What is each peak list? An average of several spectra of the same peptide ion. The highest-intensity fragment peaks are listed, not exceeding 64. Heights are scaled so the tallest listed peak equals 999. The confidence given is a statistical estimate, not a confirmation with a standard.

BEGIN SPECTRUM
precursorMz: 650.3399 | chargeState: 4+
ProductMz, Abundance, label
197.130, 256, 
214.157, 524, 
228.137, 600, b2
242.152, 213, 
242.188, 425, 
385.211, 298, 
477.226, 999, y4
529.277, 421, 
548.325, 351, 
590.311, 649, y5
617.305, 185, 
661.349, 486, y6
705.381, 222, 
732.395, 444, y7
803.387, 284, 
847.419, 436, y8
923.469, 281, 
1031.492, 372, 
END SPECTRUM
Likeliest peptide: INVIC[+57.0215]EKPLASNLAEVDAAIAC[+57.0215]AR [90%]
Mods: carbamidomethylation on C5 and carbamidomethylation on C22
Bonds covered: 6 of 23
Protein match: Uncharacterized oxidoreductase YgjR (ygjR, P42599)
Residues: 88-111
Order not shown by the fragments: I1-N2, V3-V16, A21-R24

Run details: The specimen is from Escherichia coli. Ions fragmented via HCD.